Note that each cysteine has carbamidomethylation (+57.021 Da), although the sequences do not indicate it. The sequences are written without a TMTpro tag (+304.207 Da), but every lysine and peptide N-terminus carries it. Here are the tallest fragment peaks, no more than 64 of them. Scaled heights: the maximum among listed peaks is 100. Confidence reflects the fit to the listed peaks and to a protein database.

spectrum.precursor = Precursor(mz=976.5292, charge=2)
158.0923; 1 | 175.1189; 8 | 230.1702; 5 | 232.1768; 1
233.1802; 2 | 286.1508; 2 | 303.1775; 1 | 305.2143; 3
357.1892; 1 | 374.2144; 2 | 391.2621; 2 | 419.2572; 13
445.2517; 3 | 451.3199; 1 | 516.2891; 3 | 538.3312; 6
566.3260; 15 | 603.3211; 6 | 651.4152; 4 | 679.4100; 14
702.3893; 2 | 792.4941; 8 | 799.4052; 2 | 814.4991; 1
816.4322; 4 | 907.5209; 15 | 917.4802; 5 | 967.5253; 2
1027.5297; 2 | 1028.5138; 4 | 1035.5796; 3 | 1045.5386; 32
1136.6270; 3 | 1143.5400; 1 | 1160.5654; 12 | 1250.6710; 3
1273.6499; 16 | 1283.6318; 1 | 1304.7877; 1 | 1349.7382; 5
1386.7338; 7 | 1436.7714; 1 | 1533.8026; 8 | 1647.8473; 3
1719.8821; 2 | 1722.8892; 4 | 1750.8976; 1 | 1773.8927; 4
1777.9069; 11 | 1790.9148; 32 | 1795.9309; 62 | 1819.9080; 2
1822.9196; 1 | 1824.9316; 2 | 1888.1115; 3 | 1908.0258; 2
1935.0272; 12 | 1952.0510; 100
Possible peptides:
1. NFILDQTNVSAAAQR, confident, 99%
Mass error: -0.5 ppm; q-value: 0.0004; From protein: Heterogeneous nuclear ribonucleoprotein U (HNRNPU, A0A9F2QZT4); Residues: 547-561; Organism: Python bivittatus
Assignments: 1952.0510 = precursor, 1045.5386 = y10, 1273.6499 = y12, 566.3260 = b2, 907.5209 = b5, 679.4100 = b3, 419.2572 = b1, 1160.5654 = y11, 1533.8026 = y14, 792.4941 = b4, 175.1189 = y1, 1386.7338 = y13, 603.3211 = y6, 538.3312 = a2, 917.4802 = y9, 1349.7382 = b9, 1028.5138 = y10-NH3, 651.4152 = a3, 816.4322 = y8, 1136.6270 = b7, 1035.5796 = b6, 305.2143 = intact tag, 1250.6710 = b8, 516.2891 = y5, 445.2517 = y4, 702.3893 = y7, 967.5253 = precursor-H2O²⁺, 374.2144 = y3, 286.1508 = y2-NH3, 391.2621 = a1, 1027.5297 = y10-H2O, 799.4052 = y8-NH3, 357.1892 = y3-NH3, 1143.5400 = y11-NH3, 303.1775 = y2, 158.0923 = y1-NH3, 1436.7714 = b10

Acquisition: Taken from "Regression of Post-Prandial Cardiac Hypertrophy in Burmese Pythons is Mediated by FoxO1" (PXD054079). Sample organism: Python bivittatus. Digestion enzyme: trypsin. Measurements were performed with Q Exactive HF-X as the instrument. Peaks come from MaxQuant's processed lists, in which most multiply charged fragments are given as 1+.